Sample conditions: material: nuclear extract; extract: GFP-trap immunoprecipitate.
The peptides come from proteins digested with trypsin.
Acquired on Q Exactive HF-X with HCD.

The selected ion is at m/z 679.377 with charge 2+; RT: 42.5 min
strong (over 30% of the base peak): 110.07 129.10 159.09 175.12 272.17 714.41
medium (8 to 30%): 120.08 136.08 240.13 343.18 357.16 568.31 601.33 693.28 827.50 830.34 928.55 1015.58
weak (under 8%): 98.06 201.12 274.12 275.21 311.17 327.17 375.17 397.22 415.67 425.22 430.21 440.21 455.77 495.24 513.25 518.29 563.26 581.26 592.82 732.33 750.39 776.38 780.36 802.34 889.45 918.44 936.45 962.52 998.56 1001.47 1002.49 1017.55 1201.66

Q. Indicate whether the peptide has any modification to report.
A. No reportable modification.

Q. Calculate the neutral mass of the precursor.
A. The neutral mass is 1356.739 Da, from (m/z − 1.00728) × 2.

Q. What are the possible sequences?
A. GVWSTLPVNEKK
Certainty: 0.99

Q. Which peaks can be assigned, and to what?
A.
ion	m/z
a2	129.10
immonium W	159.09
internal-WS	274.12
y2	275.21
internal-PVN	311.17
b3	343.18
internal-WST-H2O	357.16
internal-WST	375.17
b4	430.21
y8-H2O^2	455.77
b5-H2O	513.25
y4	518.29
internal-PVNEK	568.31
y10-NH3^2	592.82
y10^2	601.33
y6	714.41
y7	827.50
y8	928.55
y9-NH3	998.56
y9	1015.58
y10	1201.66

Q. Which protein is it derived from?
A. YTH domain-containing protein 1 (Ythdc1, E9Q5K9), residues 376 to 387.